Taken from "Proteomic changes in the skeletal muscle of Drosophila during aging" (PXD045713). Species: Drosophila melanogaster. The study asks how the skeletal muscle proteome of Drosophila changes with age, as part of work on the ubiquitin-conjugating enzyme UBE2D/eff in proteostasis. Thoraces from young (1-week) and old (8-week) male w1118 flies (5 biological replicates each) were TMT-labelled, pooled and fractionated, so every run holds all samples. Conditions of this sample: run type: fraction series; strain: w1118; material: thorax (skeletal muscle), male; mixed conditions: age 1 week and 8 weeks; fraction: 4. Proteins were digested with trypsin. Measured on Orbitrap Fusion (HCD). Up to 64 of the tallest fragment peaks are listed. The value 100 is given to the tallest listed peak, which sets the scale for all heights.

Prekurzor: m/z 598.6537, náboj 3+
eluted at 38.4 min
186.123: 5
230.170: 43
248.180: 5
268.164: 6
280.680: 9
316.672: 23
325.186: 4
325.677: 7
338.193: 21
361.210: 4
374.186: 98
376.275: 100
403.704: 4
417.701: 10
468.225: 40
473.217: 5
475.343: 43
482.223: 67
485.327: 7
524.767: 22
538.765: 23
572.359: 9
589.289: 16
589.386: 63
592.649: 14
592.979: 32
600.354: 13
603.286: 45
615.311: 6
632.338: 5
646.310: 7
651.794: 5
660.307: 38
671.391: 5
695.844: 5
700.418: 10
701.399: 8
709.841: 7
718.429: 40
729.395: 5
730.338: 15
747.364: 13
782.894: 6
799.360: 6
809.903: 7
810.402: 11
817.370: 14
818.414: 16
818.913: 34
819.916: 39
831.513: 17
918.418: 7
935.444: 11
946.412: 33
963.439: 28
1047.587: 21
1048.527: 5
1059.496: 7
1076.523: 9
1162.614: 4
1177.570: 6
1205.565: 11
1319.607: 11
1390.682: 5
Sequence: [+229.1629]-MRDDSELENVK[+229.1629]
Confidence: 99%
Competing matches: none in contention
Modified residues: a TMT 6/10/11-plex tag on the N-terminus and a TMT 6/10/11-plex tag on K11 | Calculated mass: 1792.9395 Da | Share of listed intensity explained: 74% | Bonds covered: 9 of 10 | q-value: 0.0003 | Taxon: Drosophila melanogaster
Fragment annotation: y1 = 376.275, b4^2 = 374.186, b6^2 = 482.223, y3 = 589.386, b8^2 = 603.286, y2 = 475.343, intact tag = 230.170, y4 = 718.429, b9^2 = 660.307, b6-NH3 = 946.412, prec-NH3^3 = 592.979, b6 = 963.439, b3^2 = 316.672, b7^2 = 538.765, y7 = 1047.587, y5 = 831.513, b4-NH3 = 730.338, prec-H2O^3 = 592.649, b5-NH3 = 817.370, b4 = 747.364, b8 = 1205.565, b9 = 1319.607, a6 = 935.444, y4-H2O = 700.418, b5^2 = 417.701, b7 = 1076.523, y3-NH3 = 572.359, y4-NH3 = 701.399, b7-NH3 = 1059.496, b10^2 = 709.841, a8 = 1177.570, b3-NH3 = 615.311, b9-NH3^2 = 651.794, a7 = 1048.527, b6-H2O^2 = 473.217, b3 = 632.338, b1 = 361.210, y8 = 1162.614